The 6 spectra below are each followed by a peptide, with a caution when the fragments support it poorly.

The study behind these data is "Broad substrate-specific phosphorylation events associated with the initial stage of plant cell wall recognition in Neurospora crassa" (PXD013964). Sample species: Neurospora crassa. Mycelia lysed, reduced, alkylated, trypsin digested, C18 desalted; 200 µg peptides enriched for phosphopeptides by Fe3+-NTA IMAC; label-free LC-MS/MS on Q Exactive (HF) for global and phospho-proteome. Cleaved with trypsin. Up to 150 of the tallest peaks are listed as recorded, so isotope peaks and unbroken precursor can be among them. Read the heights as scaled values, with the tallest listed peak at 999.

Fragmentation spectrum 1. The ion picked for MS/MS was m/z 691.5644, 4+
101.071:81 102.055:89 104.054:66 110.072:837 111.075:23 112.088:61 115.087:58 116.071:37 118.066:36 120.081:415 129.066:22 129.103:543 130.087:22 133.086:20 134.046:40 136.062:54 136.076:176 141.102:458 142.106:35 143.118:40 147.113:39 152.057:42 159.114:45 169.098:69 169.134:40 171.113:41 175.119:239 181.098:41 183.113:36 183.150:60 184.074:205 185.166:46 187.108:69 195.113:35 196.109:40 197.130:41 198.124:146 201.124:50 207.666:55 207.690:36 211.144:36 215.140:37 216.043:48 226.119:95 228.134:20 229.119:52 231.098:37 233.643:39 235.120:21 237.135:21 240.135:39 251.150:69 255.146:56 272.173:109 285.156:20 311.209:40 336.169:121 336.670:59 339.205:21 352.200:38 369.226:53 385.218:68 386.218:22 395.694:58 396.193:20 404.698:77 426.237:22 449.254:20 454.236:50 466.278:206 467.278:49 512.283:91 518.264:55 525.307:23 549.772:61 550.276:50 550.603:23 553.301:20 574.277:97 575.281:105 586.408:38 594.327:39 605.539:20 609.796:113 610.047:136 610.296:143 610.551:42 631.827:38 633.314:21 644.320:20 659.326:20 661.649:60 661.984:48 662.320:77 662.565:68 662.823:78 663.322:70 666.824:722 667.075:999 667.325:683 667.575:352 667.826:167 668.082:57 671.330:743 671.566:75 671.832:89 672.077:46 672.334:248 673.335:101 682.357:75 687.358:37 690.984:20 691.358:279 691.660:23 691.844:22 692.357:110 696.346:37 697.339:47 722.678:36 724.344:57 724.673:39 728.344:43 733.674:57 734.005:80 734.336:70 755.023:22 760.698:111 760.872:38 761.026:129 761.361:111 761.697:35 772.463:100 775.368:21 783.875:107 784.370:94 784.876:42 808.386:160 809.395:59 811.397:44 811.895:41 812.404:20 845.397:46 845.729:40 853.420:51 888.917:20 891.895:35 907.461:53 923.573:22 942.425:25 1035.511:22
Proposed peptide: LDRPAEMERPGGSRDGS(+79.97)YNQPPPR isolated at M+1 (possible); or LDRPAEMERPGGSRDGSY(+79.97)NQPPPR isolated at M+1 (unlikely); or LDRPAEMERPGGS(+79.97)RDGSYNQPPPR isolated at M+1 (unlikely)
The fragments leave the site open.
Identified fragments under the best match: 175.119 is y1 | 272.173 is y2 | 369.226 is y3 | 466.278 is y4 | 233.643 is y4(2+) | 594.327 is y5 | 845.397 is y22(3+) | 229.119 is b2 | 385.218 is b3 | 553.301 is b5 | 682.357 is b6 | 942.425 is b8 | 549.772 is b9(2+) | 518.264 is b14(3+) | 255.146 is y2-NH3 | 352.200 is y3-NH3 | 449.254 is y4-NH3 | 783.875 is y15-H3PO4(2+) | 201.124 is a2 | 666.824 is parent-H3PO4(4+) | 101.071 is immonium Q | 102.055 is immonium E | 104.054 is immonium M | 112.088 is immonium R-NH3 | 136.076 is immonium Y | 386.218 is b3 M+1 | 467.278 is y4 M+1 | 550.276 is b9(2+) M+1 | 667.075 is parent-H3PO4(4+) M+1 | 667.325 is parent-H3PO4(4+) M+2 | 667.575 is parent-H3PO4(4+) M+3 | 784.370 is y15-H3PO4(2+) M+1 | 784.876 is y15-H3PO4(2+) M+2 | 845.729 is y22(3+) M+1

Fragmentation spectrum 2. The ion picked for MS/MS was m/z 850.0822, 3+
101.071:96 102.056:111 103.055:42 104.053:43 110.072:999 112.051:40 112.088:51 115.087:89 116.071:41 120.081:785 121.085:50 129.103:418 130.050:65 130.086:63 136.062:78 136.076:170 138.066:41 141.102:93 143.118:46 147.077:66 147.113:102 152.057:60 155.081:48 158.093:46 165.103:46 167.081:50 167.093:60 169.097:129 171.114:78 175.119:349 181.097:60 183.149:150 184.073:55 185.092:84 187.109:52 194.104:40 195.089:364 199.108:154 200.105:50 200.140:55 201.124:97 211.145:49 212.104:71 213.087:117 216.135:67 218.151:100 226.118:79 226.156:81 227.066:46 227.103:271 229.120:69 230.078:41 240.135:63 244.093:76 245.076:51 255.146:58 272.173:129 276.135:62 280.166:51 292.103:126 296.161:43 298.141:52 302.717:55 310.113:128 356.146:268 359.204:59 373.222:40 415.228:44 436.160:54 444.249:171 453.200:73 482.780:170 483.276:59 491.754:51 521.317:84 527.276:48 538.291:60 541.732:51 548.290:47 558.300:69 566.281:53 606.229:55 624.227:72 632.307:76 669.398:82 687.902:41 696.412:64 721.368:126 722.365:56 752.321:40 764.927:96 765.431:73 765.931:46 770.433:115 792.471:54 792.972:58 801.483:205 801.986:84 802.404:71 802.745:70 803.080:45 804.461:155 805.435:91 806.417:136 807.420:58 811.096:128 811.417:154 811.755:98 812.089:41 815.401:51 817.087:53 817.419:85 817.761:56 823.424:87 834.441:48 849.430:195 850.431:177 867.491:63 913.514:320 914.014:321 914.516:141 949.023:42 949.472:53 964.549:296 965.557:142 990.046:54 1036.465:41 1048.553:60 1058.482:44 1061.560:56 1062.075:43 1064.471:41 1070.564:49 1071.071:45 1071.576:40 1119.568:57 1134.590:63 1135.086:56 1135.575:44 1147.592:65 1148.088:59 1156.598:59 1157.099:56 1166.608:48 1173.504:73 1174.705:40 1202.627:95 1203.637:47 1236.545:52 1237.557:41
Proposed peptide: HGDGSTS(+79.97)PSIAVRPSVDTTTAALAR isolated at M+1 (possible); or HGDGS(+79.97)TSPSIAVRPSVDTTTAALAR isolated at M+1 (unlikely); or HGDGST(+79.97)SPSIAVRPSVDTTTAALAR isolated at M+1 (unlikely)
The fragments leave the site open.
Identified fragments under the best match: 175.119 is y1 | 804.461 is y8 | 1202.627 is y12 | 764.927 is y15(2+) | 913.514 is y18(2+) | 1119.568 is y22(2+) | 195.089 is b2 | 310.113 is b3 | 184.073 is b4(2+) | 158.093 is y1-NH3 | 1070.564 is y22-H3PO4(2+) | 1156.598 is y24-H3PO4(2+) | 292.103 is b3-H2O | 436.160 is b5-H2O | 167.093 is a2 | 817.087 is parent-H3PO4(3+) | 230.078 is internal-GDG | 110.072 is immonium H | 112.088 is immonium R-NH3 | 765.431 is y15(2+) M+1 | 765.931 is y15(2+) M+2 | 817.419 is parent-H3PO4(3+) M+1 | 817.761 is parent-H3PO4(3+) M+2 | 914.014 is y18(2+) M+1 | 914.516 is y18(2+) M+2 | 1071.071 is y22-H3PO4(2+) M+1 | 1071.576 is y22-H3PO4(2+) M+2 | 1157.099 is y24-H3PO4(2+) M+1 | 1203.637 is y12 M+1

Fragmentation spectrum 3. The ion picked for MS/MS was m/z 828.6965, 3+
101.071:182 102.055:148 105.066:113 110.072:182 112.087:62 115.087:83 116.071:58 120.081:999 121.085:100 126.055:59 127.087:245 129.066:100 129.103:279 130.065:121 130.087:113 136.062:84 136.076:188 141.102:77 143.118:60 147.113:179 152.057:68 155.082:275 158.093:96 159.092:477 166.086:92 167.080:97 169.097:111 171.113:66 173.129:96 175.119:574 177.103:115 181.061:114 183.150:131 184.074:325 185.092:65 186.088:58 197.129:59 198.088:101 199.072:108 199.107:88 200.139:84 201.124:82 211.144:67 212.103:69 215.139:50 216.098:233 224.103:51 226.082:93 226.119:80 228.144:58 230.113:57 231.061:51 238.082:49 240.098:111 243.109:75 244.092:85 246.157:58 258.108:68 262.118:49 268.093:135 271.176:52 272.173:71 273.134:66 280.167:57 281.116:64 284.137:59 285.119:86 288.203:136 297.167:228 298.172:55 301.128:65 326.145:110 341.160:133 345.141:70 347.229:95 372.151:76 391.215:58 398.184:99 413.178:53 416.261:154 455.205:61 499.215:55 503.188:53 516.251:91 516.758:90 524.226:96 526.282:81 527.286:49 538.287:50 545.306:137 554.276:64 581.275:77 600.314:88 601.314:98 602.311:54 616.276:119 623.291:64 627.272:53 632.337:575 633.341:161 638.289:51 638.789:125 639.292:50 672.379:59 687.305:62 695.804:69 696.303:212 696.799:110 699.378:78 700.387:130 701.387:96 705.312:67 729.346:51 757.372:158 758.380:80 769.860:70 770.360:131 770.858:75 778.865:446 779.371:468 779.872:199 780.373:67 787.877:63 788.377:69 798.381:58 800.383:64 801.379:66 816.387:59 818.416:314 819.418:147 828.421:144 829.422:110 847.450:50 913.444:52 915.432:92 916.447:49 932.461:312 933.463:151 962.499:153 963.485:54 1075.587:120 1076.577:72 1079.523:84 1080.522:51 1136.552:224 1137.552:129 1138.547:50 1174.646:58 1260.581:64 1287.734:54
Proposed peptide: GPWGGVS(+79.97)PGTNEQGFNWSEQLR isolated at M+1 (likely); or GPWGGVSPGT(+79.97)NEQGFNWSEQLR isolated at M+1 (unlikely); or GPWGGVS(+79.97)PGTN(+0.98)EQGFNWSEQLR (unlikely)
Identified fragments under the best match: 175.119 is y1 | 288.203 is y2 | 416.261 is y3 | 545.306 is y4 | 632.337 is y5 | 818.416 is y6 | 932.461 is y7 | 1079.523 is y8 | 1136.552 is y9 | 155.082 is b2 | 341.160 is b3 | 398.184 is b4 | 455.205 is b5 | 554.276 is b6 | 158.093 is y1-NH3 | 271.176 is y2-NH3 | 915.432 is y7-NH3 | 623.291 is b7-H3PO4 | 127.087 is a2 | 526.282 is a6 | 301.128 is internal-WGG | 345.141 is internal-TNE | 372.151 is internal-NEQ | 499.215 is internal-PGTNE | 627.272 is internal-PGTNEQ | 101.071 is immonium Q | 102.055 is immonium E | 112.087 is immonium R-NH3 | 120.081 is immonium F | 159.092 is immonium W | 121.085 is immonium F M+1 | 527.286 is a6 M+1 | 633.341 is y5 M+1 | 819.418 is y6 M+1 | 933.463 is y7 M+1 | 1080.522 is y8 M+1 | 1137.552 is y9 M+1 | 1138.547 is y9 M+2

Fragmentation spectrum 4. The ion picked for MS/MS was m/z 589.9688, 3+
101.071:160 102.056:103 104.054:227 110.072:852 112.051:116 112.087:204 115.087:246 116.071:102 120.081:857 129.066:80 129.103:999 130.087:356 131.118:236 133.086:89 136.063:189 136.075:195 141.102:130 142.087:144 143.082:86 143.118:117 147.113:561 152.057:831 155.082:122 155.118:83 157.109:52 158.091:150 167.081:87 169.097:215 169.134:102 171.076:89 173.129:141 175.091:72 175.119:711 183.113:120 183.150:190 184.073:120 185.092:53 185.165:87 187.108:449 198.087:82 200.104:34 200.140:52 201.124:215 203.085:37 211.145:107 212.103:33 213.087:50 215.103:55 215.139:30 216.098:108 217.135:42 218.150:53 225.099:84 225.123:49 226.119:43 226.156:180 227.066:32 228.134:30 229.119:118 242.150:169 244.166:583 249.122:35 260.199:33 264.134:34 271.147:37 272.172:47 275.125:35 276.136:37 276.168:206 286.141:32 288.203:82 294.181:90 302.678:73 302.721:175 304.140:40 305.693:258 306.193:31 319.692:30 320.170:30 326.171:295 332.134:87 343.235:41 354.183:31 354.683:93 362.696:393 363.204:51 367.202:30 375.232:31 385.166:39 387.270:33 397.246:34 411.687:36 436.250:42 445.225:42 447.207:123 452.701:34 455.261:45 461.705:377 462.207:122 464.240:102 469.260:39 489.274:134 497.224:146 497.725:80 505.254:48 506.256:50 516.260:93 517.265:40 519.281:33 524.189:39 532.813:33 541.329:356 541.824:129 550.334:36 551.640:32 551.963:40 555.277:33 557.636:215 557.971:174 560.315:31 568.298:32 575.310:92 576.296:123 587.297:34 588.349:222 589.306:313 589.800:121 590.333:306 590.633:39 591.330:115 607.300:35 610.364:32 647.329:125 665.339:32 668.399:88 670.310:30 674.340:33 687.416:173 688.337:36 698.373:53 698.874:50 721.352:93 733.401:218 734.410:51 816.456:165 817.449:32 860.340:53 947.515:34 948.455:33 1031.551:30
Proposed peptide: RKNSGLS(+79.97)QEVVNSIR isolated at M+1 (possible); or RKNS(+79.97)GLSQEVVNSIR isolated at M+1 (unlikely)
The fragments leave the site open.
Identified fragments under the best match: 175.119 is y1 | 288.203 is y2 | 375.232 is y3 | 489.274 is y4 | 588.349 is y5 | 687.416 is y6 | 816.456 is y7 | 157.109 is y1-H2O | 158.091 is y1-NH3 | 319.692 is b6-H2O(2+) | 363.204 is b7-H3PO4(2+) | 101.071 is immonium Q | 102.056 is immonium E | 112.087 is immonium R-NH3

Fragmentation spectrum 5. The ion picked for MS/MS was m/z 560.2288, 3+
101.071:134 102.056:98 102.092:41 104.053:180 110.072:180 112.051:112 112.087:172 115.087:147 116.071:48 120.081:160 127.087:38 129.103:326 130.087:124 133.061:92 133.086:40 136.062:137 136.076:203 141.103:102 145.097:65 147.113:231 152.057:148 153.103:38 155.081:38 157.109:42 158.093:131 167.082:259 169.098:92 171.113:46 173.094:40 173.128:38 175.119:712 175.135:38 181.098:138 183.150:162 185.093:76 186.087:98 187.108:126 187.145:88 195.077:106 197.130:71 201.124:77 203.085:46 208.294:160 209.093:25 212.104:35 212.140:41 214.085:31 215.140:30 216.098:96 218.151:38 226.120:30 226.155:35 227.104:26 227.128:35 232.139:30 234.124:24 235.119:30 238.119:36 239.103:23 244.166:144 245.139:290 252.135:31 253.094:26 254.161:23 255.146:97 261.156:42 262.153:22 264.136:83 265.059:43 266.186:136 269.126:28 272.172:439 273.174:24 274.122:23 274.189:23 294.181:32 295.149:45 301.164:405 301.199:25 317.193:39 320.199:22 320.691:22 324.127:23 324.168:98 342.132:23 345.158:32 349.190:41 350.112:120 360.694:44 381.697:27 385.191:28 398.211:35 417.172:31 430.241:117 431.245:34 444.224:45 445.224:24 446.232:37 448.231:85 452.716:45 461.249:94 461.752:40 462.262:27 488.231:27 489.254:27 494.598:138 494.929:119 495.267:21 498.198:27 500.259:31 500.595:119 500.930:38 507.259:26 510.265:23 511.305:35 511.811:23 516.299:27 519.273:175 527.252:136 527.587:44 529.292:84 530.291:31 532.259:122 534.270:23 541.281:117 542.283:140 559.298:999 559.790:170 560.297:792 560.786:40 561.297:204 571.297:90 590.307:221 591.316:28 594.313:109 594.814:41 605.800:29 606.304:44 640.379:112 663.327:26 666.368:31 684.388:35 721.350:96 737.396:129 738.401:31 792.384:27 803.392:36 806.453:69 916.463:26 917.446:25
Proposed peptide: NTSSGS(+79.97)SGQAMAAMAAR isolated at M+1 (unlikely); or NTSSGSS(+79.97)GQAMAAMAAR isolated at M+1 (unlikely); or NTSS(+79.97)GSSGQAMAAMAAR isolated at M+1 (unlikely); or NTS(+79.97)SGSSGQAMAAMAAR isolated at M+1 (unlikely)
The fragments leave the site open.
Identified fragments under the best match: 175.119 is y1 | 317.193 is y3 | 448.231 is y4 | 519.273 is y5 | 590.307 is y6 | 721.350 is y7 | 792.384 is y8 | 216.098 is b2 | 157.109 is y1-H2O | 158.093 is y1-NH3 | 101.071 is immonium Q | 104.053 is immonium M | 112.087 is immonium R-NH3 | 591.316 is y6 M+1

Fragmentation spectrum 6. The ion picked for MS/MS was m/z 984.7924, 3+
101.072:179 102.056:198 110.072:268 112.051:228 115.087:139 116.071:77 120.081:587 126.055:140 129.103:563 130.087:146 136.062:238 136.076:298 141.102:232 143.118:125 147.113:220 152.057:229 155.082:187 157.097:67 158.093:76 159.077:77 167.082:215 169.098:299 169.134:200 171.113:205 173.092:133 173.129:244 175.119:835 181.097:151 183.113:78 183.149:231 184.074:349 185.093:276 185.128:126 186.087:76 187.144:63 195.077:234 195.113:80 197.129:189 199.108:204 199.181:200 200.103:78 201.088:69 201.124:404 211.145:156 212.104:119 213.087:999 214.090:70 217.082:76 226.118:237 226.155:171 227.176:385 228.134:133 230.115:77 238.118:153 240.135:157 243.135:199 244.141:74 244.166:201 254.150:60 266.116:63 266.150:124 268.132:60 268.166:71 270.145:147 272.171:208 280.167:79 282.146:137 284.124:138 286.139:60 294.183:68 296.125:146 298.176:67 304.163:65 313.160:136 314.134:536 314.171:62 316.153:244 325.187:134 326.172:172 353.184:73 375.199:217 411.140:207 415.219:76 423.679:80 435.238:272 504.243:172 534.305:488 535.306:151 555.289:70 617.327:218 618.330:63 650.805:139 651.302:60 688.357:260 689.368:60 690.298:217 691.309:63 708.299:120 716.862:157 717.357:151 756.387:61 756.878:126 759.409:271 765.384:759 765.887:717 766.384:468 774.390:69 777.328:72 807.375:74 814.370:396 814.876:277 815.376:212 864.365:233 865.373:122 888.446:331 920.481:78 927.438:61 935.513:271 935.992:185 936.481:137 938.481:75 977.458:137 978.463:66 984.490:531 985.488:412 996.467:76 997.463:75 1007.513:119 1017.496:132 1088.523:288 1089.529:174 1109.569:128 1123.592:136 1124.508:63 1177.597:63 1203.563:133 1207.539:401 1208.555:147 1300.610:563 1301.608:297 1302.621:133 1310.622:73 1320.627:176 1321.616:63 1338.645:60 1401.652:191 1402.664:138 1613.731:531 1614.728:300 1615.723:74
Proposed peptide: SRS(+79.97)PSISSLETIPDTPDAEEAALEAER isolated at M+1 (probable); or S(+79.97)RSPSISSLETIPDTPDAEEAALEAER isolated at M+1 (unlikely)
The fragments leave the site open.
PTMs: phosphorylation on S3
Identified fragments under the best match: 175.119 is y1 | 304.163 is y2 | 375.199 is y3 | 504.243 is y4 | 617.327 is y5 | 688.357 is y6 | 759.409 is y7 | 888.446 is y8 | 1017.496 is y9 | 1088.523 is y10 | 1203.563 is y11 | 1300.610 is y12 | 650.805 is y12(2+) | 1401.652 is y13 | 1613.731 is y15 | 807.375 is y15(2+) | 411.140 is b3 | 1124.508 is b10 | 1338.645 is b12 | 158.093 is y1-NH3 | 313.160 is b3-H3PO4 | 690.298 is b6-H2O | 777.328 is b7-H2O | 864.365 is b8-H2O | 977.458 is b9-H2O | 1207.539 is b11-H2O | 1320.627 is b12-H2O | 280.167 is internal-PSI-H2O | 284.124 is internal-PDA | 296.125 is internal-PDT-H2O | 298.176 is internal-PSI | 314.134 is internal-PDT | 314.171 is internal-ALE | 326.172 is internal-IPD | 102.056 is immonium E | 618.330 is y5 M+1 | 651.302 is y12(2+) M+1 | 865.373 is b8-H2O M+1 | 978.463 is b9-H2O M+1 | 1089.529 is y10 M+1 | 1301.608 is y12 M+1 | 1302.621 is y12 M+2 | 1402.664 is y13 M+1 | 1614.728 is y15 M+1 | 1615.723 is y15 M+2